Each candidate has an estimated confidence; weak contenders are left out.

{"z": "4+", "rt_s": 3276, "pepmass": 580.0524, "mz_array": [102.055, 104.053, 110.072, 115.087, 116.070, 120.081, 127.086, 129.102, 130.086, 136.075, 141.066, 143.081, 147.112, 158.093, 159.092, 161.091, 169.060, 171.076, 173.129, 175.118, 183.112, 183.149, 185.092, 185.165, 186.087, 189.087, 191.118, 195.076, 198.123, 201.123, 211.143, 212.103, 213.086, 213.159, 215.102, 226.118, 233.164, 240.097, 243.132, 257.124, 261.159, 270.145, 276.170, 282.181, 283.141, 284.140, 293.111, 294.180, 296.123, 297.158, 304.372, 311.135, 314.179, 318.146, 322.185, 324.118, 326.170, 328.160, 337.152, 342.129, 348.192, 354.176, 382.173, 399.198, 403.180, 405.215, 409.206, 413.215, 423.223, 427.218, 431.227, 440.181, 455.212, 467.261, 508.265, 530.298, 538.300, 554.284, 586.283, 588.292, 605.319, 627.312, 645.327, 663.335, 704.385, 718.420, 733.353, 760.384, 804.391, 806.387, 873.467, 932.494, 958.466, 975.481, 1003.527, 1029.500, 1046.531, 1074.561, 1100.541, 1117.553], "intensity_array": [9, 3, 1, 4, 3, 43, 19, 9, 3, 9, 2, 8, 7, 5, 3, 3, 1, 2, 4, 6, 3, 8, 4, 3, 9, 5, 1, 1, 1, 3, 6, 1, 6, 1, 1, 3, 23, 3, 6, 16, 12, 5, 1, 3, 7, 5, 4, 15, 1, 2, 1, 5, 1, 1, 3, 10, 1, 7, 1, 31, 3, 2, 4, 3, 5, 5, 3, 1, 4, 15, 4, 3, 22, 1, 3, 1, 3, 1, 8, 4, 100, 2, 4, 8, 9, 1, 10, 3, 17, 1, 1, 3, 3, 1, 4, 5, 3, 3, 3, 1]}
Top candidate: LFSTVDPLAANAAAK[Carbamyl]AFYEFK (0.90)
Elemental formula: C109H161N25O31; Calculated mass: 2316.1790 Da; Error: +0.6 ppm; Intensity explained: 40%; Bond coverage: 14 of 20; Precursor neutral mass: 2316.180 Da; Order not fixed by the main ion series: L1-F2, T4-D6, A9-A12
Assigned peaks:
- y1, 147.112
- y2, 294.180
- y3, 423.223
- y4, 586.283
- y5, 733.353
- y6, 804.391
- y7, 975.481
- y8, 1046.531
- y9, 1117.553
- b2, 261.159
- b3, 348.192
- b6, 663.335
- b7, 760.384
- b8, 873.467
- y1-H2O, 129.102
- y1-NH3, 130.086
- y2-H2O, 276.170
- y3-H2O, 405.215
- y7-NH3, 958.466
- y8-NH3, 1029.500
- y9-NH3, 1100.541
- b4-H2O, 431.227
- b5-H2O, 530.298
- b6-H2O, 645.327
- a2, 233.164
- internal AAN, 257.124
- internal PLA, 282.181
- internal AAK[Carbamyl], 314.179
- internal DPL, 326.170
- internal AANA, 328.160
- internal AFY, 382.173
- internal STVD, 403.180
- internal FYE, 440.181
- internal PLAAN, 467.261
- internal PLAANA, 538.300
- imm(E), 102.055
- imm(F), 120.081
- imm(Y), 136.075

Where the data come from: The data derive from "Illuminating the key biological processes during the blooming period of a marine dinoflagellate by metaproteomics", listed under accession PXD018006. The sample comes from Prorocentrum donghaiense. Experimental condition: material: cells (field phytoplankton); setting: coastal sea, dinoflagellate bloom area; extract: tryptic peptides, high-pH reversed-phase fraction. Digest: trypsin. The instrument in this experiment was Q Exactive HF; ions were fragmented by HCD.